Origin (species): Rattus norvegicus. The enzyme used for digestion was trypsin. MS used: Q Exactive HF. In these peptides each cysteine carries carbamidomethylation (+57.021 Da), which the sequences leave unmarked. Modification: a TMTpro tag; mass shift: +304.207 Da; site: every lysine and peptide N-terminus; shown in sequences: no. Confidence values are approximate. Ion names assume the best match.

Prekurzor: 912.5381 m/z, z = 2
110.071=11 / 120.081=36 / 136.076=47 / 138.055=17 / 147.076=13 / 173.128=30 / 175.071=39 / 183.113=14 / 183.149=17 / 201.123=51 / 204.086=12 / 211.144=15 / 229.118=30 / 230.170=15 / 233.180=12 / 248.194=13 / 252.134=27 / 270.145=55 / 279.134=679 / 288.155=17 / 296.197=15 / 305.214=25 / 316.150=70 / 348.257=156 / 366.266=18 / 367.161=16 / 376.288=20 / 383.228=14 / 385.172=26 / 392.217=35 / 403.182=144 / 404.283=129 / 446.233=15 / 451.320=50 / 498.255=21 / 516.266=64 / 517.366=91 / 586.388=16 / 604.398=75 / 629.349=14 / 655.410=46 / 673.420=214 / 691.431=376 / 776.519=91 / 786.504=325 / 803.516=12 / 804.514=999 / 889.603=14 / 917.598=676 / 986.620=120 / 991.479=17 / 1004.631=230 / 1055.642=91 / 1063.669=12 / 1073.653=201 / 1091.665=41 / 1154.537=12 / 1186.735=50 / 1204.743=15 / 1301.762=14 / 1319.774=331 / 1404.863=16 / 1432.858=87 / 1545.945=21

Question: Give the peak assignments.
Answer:
279.134,y2 +PY
392.217,y3 +L
404.283,b1 +V
517.366,b2 +L
604.398,b3 +S
691.431,b4 +S
804.514,b5 +I
917.598,b6 +I
1004.631,b7 +S
1091.665,b8 +S
1204.743,b9 +L
1319.774,b10 +D
1432.858,b11 +L
1545.945,b12 +L
586.388,b3-H2O
673.420,b4-H2O
786.504,b5-H2O
986.620,b7-H2O
1073.653,b8-H2O
1186.735,b9-H2O
1301.762,b10-H2O
376.288,a1
776.519,a5
889.603,a6
1063.669,a8
1404.863,a11
147.076,internal SS-CO
173.128,internal LS-CO
175.071,internal SS
183.113,internal LS-H2O
183.149,internal LP-CO
201.123,internal LS
211.144,internal LP
229.118,internal LD
270.145,internal LSS-H2O
288.155,internal LSS
316.150,internal SLD
403.182,internal SSLD
136.076,immonium Y
305.214,whole tag

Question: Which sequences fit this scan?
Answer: {"VLSSIISSLDLLPY": "almost certain"}

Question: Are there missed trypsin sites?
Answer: None present.

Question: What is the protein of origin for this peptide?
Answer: IQ motif containing GTPase activating protein 2 (Iqgap2, A0A8I6AM38), residues 1058 to 1071.

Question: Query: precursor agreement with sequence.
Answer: By calculation the m/z is 912.5381, which means an error of 0.0 ppm.